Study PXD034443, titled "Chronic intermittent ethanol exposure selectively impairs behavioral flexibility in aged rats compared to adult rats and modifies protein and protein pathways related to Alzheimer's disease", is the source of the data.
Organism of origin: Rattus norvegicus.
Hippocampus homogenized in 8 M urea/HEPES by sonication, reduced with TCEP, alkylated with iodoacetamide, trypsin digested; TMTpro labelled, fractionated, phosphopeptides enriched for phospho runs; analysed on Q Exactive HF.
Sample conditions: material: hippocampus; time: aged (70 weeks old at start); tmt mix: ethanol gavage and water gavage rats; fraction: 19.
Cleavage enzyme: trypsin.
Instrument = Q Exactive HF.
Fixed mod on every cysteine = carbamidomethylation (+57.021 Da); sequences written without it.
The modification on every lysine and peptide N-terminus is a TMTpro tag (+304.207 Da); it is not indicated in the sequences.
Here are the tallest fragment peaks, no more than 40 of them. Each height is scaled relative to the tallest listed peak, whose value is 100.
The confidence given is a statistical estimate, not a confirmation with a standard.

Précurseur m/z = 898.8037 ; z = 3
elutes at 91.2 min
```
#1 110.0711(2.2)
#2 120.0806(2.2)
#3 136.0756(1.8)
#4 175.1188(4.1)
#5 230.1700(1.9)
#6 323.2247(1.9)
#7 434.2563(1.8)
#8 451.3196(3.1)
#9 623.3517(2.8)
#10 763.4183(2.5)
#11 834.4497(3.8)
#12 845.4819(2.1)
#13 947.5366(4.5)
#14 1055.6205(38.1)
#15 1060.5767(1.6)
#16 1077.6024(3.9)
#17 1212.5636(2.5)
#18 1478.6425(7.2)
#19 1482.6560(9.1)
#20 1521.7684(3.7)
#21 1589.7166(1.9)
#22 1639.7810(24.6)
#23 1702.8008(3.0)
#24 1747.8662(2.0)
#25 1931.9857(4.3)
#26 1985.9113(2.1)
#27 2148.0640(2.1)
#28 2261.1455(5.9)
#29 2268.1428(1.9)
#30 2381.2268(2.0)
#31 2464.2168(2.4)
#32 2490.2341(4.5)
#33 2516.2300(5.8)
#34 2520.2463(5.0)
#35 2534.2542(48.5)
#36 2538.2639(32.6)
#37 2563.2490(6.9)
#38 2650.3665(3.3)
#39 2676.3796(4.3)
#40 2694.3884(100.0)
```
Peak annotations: y1 175.1188, y9 845.4819, y11 1055.6205, y17 1747.8662, y19 1931.9857, y21 2148.0640, y22 2261.1455, b1 434.2563, b4 763.4183, b5 834.4497, b6 947.5366, b12 1639.7810, p 2694.3884
Ranked matches:
1) ELSEALPETPMDPITGVGVVASR with a sodium ion in place of a proton (+21.982 Da) (unlocalised) [0.40]